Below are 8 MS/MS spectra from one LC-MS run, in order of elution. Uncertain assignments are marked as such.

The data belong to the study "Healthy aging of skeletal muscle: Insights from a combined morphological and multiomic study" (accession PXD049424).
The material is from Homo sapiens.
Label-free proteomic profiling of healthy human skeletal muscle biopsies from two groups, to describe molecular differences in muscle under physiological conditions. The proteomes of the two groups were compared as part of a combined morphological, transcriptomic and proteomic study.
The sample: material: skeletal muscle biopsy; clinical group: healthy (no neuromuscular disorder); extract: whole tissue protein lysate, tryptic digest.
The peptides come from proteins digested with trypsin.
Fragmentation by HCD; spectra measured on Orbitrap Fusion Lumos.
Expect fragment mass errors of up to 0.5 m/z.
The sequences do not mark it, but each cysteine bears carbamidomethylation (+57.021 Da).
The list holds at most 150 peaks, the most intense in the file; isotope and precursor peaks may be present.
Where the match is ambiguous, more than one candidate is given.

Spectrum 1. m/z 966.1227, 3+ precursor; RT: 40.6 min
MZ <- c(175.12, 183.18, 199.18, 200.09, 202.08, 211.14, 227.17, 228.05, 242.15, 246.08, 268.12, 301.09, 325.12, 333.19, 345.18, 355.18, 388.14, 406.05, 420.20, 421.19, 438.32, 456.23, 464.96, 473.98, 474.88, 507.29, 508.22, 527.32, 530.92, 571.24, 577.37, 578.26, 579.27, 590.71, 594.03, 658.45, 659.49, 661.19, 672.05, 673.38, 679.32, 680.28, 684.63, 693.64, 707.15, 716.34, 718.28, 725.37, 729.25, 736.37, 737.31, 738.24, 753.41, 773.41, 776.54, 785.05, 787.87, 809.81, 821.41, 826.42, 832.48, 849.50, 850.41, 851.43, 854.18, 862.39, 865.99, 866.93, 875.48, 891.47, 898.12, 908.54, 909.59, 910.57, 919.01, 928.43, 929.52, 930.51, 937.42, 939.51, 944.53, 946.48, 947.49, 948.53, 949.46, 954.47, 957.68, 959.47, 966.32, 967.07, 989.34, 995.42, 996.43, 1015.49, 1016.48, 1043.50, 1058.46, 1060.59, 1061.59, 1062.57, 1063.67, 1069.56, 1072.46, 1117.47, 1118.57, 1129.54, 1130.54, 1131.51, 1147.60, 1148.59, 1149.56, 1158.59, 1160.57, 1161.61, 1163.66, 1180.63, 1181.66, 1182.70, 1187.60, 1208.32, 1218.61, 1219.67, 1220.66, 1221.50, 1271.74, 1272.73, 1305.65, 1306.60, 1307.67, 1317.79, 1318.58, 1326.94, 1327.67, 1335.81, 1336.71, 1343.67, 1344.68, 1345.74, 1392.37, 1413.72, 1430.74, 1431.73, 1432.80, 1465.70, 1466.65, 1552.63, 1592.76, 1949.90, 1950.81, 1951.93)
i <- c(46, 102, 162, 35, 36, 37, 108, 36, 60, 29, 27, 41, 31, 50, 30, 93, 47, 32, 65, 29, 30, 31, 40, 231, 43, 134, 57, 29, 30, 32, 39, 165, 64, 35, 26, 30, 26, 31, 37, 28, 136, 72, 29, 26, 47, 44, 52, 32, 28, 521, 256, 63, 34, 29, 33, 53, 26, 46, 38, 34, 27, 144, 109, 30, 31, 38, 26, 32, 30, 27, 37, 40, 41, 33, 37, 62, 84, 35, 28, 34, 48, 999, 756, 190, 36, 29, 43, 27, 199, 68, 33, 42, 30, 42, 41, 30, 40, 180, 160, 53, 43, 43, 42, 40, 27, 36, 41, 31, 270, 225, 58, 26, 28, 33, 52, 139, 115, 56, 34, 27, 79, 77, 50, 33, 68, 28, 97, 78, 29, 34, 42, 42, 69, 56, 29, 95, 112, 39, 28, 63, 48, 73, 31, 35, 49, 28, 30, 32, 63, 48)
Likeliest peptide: ILQTDLSHSGQYSCSASNPLGTASSSAR selected as M+1
Match confidence: low
Alternative assignments: ILQTDLSHSGQ[Deamidated]YSCSASNPLGTASSSAR (very low); ILQTDLSHSGQYSCSASN[Deamidated]PLGTASSSAR (very low)
Ion assignments, assuming the first: [(175.12, "y1"), (246.08, "y2"), (333.19, "y3"), (420.20, "y4"), (507.29, "y5"), (578.26, "y6"), (679.32, "y7"), (736.37, "y8"), (849.50, "y9"), (946.48, "y10"), (473.98, "y10++"), (1060.59, "y11"), (1147.60, "y12"), (1218.61, "y13"), (1305.65, "y14"), (1465.70, "y15"), (1552.63, "y16"), (227.17, "b2"), (355.18, "b3"), (456.23, "b4"), (571.24, "b5"), (908.54, "b8"), (1180.63, "b11"), (1343.67, "b12"), (1430.74, "b13"), (1949.90, "b18"), (929.52, "y10-NH3"), (1043.50, "y11-NH3"), (1129.54, "y12-H2O"), (1130.54, "y12-NH3"), (438.32, "b4-H2O"), (753.41, "b7-H2O"), (891.47, "b8-NH3"), (1413.72, "b13-NH3"), (199.18, "a2"), (508.22, "y5 13C"), (579.27, "y6 13C"), (680.28, "y7 13C"), (737.31, "y8 13C"), (930.51, "y10-NH3 13C"), (947.49, "y10 13C"), (1131.51, "y12-NH3 13C"), (1148.59, "y12 13C"), (1181.66, "b11 13C"), (1306.60, "y14 13C")]

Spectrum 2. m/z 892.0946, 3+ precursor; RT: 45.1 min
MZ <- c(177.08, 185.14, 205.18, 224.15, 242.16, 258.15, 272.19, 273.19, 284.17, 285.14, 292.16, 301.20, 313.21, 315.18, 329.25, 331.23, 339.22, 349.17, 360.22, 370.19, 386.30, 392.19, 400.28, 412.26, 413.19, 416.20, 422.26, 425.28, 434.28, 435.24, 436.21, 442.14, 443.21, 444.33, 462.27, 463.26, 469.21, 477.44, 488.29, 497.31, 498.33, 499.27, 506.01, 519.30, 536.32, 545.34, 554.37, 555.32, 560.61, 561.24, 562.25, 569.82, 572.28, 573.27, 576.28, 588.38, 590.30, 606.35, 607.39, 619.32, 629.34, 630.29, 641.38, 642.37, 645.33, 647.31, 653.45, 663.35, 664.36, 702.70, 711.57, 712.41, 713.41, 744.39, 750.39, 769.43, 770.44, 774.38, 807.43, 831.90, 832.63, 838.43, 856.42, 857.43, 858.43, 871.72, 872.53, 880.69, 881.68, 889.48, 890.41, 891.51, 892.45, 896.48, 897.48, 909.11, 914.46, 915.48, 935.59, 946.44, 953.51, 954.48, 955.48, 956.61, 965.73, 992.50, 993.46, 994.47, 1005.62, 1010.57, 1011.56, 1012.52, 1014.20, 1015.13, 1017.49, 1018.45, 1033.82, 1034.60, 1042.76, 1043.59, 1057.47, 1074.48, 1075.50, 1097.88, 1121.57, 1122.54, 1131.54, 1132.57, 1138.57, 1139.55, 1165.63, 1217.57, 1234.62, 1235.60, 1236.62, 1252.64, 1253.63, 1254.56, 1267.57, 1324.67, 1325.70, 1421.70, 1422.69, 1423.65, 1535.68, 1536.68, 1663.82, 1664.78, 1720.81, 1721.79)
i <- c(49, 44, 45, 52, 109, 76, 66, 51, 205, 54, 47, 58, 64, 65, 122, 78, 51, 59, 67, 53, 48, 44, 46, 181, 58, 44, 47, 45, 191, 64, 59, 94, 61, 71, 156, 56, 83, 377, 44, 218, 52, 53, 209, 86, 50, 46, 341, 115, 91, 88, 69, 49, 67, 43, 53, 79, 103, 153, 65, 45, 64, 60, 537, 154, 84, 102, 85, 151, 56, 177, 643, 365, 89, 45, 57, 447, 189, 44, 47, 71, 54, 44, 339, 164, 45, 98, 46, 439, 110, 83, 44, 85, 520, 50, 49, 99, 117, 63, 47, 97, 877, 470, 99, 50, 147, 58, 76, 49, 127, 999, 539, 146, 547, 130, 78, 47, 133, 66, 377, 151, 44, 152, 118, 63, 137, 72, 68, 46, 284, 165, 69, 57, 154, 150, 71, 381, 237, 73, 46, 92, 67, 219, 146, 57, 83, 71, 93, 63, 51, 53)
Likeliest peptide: GFTGLQ[Deamidated]GLPGPPGPSGDQGASGPAGPSGPR
Match confidence: very low
Alternative assignments: ECGKM[Oxidation]FSGTANLKIHQNIHSEEK (very low); GFTGLQGLPGPPGPSGDQ[Deamidated]GASGPAGPSGPR (very low)
Ion assignments, assuming the first: [(272.19, "y2"), (329.25, "y3"), (416.20, "y4"), (641.38, "y7"), (953.51, "y11"), (477.44, "y11++"), (1010.57, "y12"), (506.01, "y12++"), (1138.57, "y13"), (569.82, "y13++"), (1253.63, "y14"), (205.18, "b2"), (1421.70, "b16"), (711.57, "b16++"), (1017.49, "b23++"), (935.59, "y11-H2O"), (992.50, "y12-H2O"), (993.46, "y12-NH3"), (645.33, "b7-NH3"), (177.08, "a2"), (642.37, "y7 13C"), (954.48, "y11 13C"), (994.47, "y12-NH3 13C"), (1011.56, "y12 13C"), (1139.55, "y13 13C"), (1254.56, "y14 13C"), (1422.69, "b16 13C")]

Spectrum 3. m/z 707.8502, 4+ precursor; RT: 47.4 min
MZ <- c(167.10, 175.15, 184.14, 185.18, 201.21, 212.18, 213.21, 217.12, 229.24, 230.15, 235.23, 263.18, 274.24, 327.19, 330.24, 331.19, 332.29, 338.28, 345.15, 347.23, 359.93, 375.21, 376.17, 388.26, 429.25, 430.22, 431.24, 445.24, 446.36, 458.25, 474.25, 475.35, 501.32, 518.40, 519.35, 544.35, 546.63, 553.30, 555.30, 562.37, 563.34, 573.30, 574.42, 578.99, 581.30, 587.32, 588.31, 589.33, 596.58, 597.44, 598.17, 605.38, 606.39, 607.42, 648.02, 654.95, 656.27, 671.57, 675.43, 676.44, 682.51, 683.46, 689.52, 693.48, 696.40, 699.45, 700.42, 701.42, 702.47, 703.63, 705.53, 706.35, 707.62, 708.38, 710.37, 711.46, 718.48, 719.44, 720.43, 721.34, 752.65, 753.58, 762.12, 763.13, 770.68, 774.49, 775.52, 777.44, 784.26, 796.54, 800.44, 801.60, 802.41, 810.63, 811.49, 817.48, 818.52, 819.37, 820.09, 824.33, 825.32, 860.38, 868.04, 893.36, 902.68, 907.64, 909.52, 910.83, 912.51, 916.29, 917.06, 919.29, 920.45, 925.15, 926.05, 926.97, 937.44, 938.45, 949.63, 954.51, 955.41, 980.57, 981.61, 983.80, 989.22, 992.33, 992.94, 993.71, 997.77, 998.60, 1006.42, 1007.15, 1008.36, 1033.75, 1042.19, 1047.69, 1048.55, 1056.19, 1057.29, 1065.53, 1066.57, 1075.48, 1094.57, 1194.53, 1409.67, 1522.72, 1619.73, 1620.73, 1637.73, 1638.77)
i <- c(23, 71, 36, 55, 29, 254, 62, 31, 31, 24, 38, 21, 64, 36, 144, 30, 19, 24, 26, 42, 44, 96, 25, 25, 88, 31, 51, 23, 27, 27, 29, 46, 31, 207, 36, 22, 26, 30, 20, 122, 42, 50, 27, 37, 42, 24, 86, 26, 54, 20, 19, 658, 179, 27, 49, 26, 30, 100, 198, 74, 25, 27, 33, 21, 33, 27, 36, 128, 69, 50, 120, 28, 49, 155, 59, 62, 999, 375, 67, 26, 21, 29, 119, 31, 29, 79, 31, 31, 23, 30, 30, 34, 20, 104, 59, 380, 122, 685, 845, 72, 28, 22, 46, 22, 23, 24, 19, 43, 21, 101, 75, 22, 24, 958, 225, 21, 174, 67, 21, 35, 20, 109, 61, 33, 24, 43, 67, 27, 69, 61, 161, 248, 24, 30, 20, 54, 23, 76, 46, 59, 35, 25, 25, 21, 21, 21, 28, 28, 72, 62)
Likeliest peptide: TDLNHENLKGGDDLDPNYVLSSR[Deamidated]VR
Match confidence: fairly high
Alternative assignments: n/a
Ion assignments: [(175.15, "y1"), (274.24, "y2"), (431.24, "y3"), (518.40, "y4"), (605.38, "y5"), (718.48, "y6"), (817.48, "y7"), (980.57, "y8"), (217.12, "b2"), (330.24, "b3"), (581.30, "b5"), (824.33, "b7"), (937.44, "b8"), (1065.53, "b9"), (1409.67, "b13"), (705.53, "b13++"), (1522.72, "b14"), (762.12, "b14++"), (1637.73, "b15"), (819.37, "b15++"), (925.15, "b17++"), (1006.42, "b18++"), (671.57, "b18+++"), (501.32, "y4-NH3"), (588.31, "y5-NH3"), (700.42, "y6-H2O"), (920.45, "b8-NH3"), (810.63, "b15-H2O++"), (701.42, "y6-NH3 or y12-H2O++"), (916.29, "b17-H2O++ or b17-NH3++"), (519.35, "y4 13C"), (589.33, "y5-NH3 13C"), (606.39, "y5 13C"), (719.44, "y6 13C"), (818.52, "y7 13C"), (825.32, "b7 13C"), (938.45, "b8 13C"), (981.61, "y8 13C"), (1066.57, "b9 13C"), (1638.77, "b15 13C")]

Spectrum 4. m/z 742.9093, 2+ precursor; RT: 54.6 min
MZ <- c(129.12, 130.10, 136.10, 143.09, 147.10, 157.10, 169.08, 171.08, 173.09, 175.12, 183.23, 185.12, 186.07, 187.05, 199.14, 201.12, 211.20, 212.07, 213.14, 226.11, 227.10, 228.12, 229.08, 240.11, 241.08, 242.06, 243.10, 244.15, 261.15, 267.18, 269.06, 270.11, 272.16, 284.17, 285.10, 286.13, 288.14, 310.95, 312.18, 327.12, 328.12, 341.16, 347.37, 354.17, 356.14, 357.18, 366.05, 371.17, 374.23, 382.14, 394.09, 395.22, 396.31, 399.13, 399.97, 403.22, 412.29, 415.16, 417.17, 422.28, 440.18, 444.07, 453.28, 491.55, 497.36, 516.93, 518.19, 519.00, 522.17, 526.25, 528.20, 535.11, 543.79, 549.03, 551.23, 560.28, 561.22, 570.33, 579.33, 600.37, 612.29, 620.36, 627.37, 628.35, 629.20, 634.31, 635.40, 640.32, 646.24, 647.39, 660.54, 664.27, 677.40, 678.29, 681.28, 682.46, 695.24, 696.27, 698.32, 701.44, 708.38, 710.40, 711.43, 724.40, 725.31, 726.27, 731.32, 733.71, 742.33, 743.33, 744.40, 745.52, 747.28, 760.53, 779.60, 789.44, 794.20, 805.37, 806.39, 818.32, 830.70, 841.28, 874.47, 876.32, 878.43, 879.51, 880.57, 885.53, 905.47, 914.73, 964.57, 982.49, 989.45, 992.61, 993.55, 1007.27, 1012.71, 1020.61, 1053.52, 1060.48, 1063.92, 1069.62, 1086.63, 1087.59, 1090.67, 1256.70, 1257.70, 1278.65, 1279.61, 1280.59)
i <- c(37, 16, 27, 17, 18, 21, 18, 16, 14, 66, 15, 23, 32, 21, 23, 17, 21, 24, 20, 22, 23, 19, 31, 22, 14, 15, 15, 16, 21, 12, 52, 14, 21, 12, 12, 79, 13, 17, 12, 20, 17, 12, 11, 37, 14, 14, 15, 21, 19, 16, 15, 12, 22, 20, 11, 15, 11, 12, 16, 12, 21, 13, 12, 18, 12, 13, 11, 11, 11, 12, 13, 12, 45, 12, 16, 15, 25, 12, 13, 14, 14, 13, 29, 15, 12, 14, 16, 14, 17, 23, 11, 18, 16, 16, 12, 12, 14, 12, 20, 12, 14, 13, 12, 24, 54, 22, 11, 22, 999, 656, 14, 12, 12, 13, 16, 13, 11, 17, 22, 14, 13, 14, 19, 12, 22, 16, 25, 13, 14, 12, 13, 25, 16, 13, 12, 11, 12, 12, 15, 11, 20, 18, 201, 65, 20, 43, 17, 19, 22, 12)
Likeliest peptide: AR[Deamidated]GLPDNISSVLNK
Match confidence: fairly high
Alternative assignments: n/a
Ion assignments: [(147.10, "y1"), (261.15, "y2"), (374.23, "y3"), (560.28, "y5"), (647.39, "y6"), (760.53, "y7"), (874.47, "y8"), (989.45, "y9"), (1086.63, "y10"), (543.79, "y10++"), (1256.70, "y12"), (229.08, "b2"), (286.13, "b3"), (399.13, "b4"), (725.31, "b7"), (129.12, "y1-H2O"), (244.15, "y2-NH3"), (357.18, "y3-NH3"), (211.20, "b2-H2O"), (212.07, "b2-NH3"), (269.06, "b3-NH3"), (382.14, "b4-NH3"), (708.38, "b7-NH3"), (201.12, "a2"), (371.17, "a4"), (726.27, "b7 13C"), (1087.59, "y10 13C"), (1257.70, "y12 13C")]

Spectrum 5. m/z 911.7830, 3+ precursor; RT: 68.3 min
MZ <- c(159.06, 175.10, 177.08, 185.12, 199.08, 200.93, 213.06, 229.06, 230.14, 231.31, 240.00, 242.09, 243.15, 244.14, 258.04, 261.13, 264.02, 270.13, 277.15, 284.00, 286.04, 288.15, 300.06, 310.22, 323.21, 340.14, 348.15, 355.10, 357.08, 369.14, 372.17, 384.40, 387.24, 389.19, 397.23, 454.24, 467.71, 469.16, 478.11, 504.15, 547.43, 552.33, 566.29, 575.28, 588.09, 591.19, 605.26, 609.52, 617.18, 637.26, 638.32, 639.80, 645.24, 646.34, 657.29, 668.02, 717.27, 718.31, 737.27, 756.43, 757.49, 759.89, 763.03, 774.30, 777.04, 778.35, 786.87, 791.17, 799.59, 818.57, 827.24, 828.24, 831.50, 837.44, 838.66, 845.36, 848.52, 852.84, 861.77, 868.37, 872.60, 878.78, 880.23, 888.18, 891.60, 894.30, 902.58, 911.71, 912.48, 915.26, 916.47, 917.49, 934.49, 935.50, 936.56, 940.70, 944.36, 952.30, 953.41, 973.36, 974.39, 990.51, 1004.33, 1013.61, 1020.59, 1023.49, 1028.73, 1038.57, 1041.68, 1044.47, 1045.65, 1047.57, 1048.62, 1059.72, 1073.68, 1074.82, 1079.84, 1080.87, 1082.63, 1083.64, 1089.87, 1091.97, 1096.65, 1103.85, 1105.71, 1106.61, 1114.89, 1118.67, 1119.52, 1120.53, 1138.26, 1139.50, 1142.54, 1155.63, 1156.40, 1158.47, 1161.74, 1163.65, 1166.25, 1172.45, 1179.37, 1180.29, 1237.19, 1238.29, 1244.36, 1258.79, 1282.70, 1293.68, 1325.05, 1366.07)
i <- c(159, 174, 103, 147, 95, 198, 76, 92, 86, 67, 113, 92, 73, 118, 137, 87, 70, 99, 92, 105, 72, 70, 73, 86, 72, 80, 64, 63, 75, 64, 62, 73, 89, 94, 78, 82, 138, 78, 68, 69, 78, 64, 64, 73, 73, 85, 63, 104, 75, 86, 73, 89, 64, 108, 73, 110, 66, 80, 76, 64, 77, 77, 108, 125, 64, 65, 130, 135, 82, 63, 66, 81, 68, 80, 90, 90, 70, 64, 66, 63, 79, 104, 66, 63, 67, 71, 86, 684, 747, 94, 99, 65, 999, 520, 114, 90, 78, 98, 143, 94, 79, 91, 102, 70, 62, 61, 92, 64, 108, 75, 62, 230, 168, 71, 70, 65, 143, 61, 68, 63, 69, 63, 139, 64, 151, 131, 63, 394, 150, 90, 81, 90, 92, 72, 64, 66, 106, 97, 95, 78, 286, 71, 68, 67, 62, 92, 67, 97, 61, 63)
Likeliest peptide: WAGSGDAEAQ[Deamidated]AERQRALPTVFESVR selected as M+1
Match confidence: low
Alternative assignments: WAGSGDAEAQAERQ[Deamidated]RALPTVFESVR selected as M+1 (low)
Ion assignments, assuming the first: [(175.10, "y1"), (637.26, "y5"), (837.44, "y7"), (934.49, "y8"), (467.71, "y8++"), (1047.57, "y9"), (1118.67, "y10"), (1166.25, "y21++"), (258.04, "b2"), (645.24, "b7"), (774.30, "b8"), (845.36, "b9"), (916.47, "y8-H2O"), (159.06, "imm(W)"), (935.50, "y8 13C"), (1119.52, "y10 13C")]

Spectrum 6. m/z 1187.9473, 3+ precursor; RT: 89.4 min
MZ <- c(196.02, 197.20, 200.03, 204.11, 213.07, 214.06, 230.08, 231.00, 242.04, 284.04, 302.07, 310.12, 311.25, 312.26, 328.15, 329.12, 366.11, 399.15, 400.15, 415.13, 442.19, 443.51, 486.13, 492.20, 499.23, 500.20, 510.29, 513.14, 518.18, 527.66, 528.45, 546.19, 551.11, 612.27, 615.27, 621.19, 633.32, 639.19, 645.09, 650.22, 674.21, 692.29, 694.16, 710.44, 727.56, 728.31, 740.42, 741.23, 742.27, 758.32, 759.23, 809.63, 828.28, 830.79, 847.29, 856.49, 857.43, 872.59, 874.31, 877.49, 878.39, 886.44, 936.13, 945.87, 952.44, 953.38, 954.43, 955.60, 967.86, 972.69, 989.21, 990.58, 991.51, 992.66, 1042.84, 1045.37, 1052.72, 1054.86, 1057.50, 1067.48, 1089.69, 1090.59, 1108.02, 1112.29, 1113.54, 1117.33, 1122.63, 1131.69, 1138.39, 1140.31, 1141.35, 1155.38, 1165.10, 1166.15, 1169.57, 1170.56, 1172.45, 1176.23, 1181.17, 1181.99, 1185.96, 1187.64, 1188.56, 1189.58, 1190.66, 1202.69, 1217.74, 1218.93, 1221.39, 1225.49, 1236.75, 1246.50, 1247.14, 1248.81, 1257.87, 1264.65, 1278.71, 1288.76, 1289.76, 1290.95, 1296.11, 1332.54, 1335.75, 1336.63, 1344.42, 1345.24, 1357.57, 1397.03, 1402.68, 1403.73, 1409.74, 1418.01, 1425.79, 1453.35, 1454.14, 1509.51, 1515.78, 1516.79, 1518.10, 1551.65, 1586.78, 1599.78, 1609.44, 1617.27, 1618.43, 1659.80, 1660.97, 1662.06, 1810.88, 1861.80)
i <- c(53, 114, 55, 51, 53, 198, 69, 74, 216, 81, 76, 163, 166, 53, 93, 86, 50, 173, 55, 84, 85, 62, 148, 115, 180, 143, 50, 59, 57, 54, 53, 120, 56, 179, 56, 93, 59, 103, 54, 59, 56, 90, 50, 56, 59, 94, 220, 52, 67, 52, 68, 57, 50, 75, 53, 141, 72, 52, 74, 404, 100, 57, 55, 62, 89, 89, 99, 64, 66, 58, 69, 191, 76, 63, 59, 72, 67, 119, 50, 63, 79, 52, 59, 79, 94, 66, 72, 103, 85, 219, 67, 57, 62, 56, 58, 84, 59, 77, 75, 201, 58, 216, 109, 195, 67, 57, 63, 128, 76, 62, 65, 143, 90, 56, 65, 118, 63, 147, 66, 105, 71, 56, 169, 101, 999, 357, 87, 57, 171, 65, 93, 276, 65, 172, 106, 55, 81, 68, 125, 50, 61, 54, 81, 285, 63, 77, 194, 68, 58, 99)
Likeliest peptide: QLSPTEAFPVLVGDMDNSGSLN[Deamidated]AQVIHQLGPGLR
Match confidence: low
Alternative assignments: QLSPTEAFPVLVGDMDNSGSLNAQVIHQLGPGLR selected as M+1 (very low); QLSPTEAFPVLVGDMDNSGSLNAQ[Deamidated]VIHQLGPGLR (very low); QLSPTEAFPVLVGDMDN[Deamidated]SGSLNAQVIHQLGPGLR (very low)
Ion assignments, assuming the first: [(442.19, "y4"), (612.27, "y6"), (740.42, "y7"), (877.49, "y8"), (990.58, "y9"), (1089.69, "y10"), (1217.74, "y11"), (1288.76, "y12"), (1054.86, "y20++"), (1246.50, "y24++"), (1296.11, "y25++"), (1344.42, "y26++"), (1518.10, "y29++"), (1617.27, "y31++"), (242.04, "b2"), (1609.44, "b31++"), (328.15, "y3-NH3"), (1131.69, "y22-H2O++"), (1335.75, "y26-H2O++"), (311.25, "b3-H2O"), (510.29, "b5-NH3"), (639.19, "b6-NH3"), (856.49, "b8-H2O"), (953.38, "b9-H2O"), (954.43, "b9-NH3"), (1264.65, "b12-H2O"), (1402.68, "b27-H2O++"), (214.06, "a2 or b4++"), (499.23, "y5 or a5"), (1660.97, "y16 or y32++"), (1181.99, "parent-H2O+++"), (741.23, "y7 13C"), (878.39, "y8 13C"), (955.60, "b9-NH3 13C"), (991.51, "y9 13C"), (1090.59, "y10 13C"), (1289.76, "y12 13C")]

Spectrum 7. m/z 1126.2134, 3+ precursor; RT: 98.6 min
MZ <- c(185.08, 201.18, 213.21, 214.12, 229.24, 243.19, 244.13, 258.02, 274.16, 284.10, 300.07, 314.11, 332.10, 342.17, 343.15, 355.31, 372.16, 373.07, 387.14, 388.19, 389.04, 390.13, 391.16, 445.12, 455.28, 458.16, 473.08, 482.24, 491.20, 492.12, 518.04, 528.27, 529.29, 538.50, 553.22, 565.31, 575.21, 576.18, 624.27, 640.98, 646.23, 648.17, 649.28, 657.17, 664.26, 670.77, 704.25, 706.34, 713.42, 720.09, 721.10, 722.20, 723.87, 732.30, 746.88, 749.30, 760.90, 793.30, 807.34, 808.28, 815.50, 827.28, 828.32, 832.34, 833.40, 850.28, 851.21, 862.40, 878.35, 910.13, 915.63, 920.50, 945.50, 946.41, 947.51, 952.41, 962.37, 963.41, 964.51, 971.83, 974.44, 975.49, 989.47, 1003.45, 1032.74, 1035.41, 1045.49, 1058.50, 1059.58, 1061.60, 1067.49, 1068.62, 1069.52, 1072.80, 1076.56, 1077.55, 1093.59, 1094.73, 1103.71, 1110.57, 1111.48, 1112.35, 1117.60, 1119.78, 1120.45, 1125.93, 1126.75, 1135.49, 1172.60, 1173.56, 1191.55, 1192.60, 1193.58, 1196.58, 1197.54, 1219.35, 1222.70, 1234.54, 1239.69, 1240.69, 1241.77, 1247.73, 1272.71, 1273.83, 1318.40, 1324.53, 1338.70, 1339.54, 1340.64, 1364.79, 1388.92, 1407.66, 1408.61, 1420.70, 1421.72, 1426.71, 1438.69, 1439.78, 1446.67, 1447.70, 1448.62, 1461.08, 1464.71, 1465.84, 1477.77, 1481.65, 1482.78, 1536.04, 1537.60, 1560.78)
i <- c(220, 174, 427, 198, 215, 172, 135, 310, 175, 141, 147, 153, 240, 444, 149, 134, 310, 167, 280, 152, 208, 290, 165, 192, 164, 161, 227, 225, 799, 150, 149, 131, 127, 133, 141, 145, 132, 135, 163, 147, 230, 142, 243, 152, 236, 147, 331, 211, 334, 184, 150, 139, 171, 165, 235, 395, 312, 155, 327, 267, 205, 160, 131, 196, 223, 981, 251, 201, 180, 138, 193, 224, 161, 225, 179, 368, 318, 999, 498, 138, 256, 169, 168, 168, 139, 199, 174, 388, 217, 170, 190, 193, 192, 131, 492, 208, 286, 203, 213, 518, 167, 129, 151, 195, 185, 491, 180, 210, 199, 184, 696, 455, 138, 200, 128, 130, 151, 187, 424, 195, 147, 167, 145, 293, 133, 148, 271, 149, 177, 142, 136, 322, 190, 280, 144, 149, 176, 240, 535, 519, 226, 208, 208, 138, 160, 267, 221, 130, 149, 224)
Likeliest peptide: TPSSYGAGELLDFSLADAVNQEFLTTRTN[Deamidated]EK selected as M+1
Match confidence: fairly high
Alternative assignments: n/a
Ion assignments: [(391.16, "y3"), (749.30, "y6"), (1110.57, "y9"), (1239.69, "y10"), (1481.65, "y12"), (1420.70, "y26++"), (664.26, "b7"), (850.28, "b9"), (1076.56, "b11"), (1191.55, "b12"), (1364.79, "b26++"), (833.40, "y7-NH3"), (1464.71, "y12-NH3"), (575.21, "b6-H2O"), (646.23, "b7-H2O"), (1058.50, "b11-H2O"), (1407.66, "b14-H2O"), (760.90, "b15-H2O++"), (258.02, "a3"), (832.34, "b9-H2O or y7-H2O"), (945.50, "y8-H2O or b10-H2O"), (946.41, "y8-NH3 or b10-NH3"), (963.41, "b10 or y8"), (851.21, "b9 13C"), (1059.58, "b11-H2O 13C"), (1077.55, "b11 13C"), (1111.48, "y9 13C"), (1192.60, "b12 13C"), (1240.69, "y10 13C"), (1408.61, "b14-H2O 13C"), (1465.84, "y12-NH3 13C"), (1482.78, "y12 13C")]

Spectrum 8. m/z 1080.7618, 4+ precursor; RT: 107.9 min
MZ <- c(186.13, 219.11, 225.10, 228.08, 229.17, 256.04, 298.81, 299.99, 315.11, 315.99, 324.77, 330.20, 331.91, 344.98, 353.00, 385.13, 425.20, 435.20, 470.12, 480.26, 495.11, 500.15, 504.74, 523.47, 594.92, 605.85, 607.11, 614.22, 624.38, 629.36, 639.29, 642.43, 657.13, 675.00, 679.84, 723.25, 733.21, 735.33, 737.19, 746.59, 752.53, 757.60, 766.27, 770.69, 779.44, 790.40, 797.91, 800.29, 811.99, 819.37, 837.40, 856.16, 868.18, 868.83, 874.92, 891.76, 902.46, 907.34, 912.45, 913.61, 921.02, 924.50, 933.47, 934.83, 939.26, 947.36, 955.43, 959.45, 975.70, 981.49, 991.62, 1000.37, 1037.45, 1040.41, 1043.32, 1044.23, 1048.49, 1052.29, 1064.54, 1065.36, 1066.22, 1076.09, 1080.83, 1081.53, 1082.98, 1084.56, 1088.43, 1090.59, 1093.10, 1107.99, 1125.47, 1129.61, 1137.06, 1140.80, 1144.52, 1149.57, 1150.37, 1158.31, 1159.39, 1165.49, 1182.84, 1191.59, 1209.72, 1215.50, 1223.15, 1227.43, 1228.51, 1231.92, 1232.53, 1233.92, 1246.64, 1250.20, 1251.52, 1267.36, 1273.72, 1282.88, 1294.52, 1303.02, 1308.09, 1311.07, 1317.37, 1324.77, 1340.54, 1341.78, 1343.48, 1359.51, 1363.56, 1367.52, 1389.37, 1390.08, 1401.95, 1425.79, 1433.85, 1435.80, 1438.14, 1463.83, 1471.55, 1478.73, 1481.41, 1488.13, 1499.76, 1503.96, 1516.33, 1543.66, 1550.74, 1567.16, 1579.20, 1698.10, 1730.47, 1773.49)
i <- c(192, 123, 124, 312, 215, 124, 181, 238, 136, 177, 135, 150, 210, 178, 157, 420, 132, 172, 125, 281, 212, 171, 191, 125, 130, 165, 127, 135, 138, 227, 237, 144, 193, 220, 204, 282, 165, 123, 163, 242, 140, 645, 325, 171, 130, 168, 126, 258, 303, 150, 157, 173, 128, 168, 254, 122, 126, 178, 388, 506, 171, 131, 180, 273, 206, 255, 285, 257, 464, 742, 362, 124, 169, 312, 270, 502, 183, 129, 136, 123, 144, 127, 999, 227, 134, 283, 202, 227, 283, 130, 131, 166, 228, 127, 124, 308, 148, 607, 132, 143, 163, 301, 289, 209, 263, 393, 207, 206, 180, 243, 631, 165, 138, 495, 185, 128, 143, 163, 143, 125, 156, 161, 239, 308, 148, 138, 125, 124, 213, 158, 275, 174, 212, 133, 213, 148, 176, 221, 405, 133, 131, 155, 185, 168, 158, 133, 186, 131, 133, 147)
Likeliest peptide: HLLSSDQMMDSILADEAFFSVNSSSESLNHLLYDEFVK selected as M+1
Match confidence: medium
Alternative assignments: n/a
Ion assignments: [(800.29, "y6"), (913.61, "y7"), (991.62, "y17++"), (1084.56, "y19++"), (1158.31, "y20++"), (1231.92, "y21++"), (1267.36, "y22++"), (1389.37, "y24++"), (1481.41, "y26++"), (1093.10, "y29+++"), (912.45, "b8"), (1043.32, "b9"), (679.84, "b12++")]